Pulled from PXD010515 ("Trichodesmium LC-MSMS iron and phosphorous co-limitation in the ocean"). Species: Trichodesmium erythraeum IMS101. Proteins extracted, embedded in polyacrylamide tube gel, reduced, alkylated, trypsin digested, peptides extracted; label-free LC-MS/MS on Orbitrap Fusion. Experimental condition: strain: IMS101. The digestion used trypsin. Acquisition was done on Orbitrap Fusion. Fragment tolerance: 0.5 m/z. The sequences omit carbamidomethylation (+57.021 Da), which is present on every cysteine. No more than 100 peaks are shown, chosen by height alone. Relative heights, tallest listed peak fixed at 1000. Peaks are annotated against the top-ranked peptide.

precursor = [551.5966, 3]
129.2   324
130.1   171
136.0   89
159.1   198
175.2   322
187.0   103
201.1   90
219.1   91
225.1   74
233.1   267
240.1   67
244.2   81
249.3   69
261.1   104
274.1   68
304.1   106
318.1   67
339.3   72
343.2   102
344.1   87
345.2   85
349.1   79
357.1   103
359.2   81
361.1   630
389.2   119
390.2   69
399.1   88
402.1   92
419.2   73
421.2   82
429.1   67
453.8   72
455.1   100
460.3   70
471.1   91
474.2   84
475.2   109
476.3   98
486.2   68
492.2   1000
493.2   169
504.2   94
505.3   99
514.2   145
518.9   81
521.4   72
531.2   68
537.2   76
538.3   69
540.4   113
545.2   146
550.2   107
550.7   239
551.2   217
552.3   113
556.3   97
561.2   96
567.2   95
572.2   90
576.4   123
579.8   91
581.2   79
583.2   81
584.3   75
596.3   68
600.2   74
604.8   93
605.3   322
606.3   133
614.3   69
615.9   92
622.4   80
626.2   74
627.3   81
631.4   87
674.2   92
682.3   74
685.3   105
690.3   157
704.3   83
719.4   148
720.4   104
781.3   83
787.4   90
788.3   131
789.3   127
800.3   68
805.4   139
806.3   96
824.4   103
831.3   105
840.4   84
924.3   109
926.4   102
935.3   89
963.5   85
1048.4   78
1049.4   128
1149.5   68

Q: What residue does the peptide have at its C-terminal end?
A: R (arginine).

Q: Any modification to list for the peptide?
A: Modifications to report: none.

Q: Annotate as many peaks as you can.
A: 175.2 y1 | 304.1 y2 | 361.1 y3 | 492.2 y4 | 605.3 y5 | 719.4 y6 | 963.5 y8 | 1149.5 y9 | 261.1 b2 | 389.2 b3 | 504.2 b4 | 690.3 b5 | 805.4 b6 | 1048.4 b8 | 581.2 b9^2 | 343.2 y3-H2O | 475.2 y4-NH3 | 486.2 b4-H2O | 233.1 a2 | 159.1 Imm-W | 493.2 y4 13C | 606.3 y5 13C

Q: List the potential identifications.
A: FLKDWDENLMGER (prob. 0.99)

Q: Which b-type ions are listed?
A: b2, b3, b4, b5, b6, b8 and b9.

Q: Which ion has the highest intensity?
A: It is y4 at m/z 492.2: the last 4 residues (MGER), charge 1+.

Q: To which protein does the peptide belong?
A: Methyltransferase type 11 (Tery_1357, Q116A4), residues 174 to 186.

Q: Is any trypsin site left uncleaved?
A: Total missed: 1 (after K3).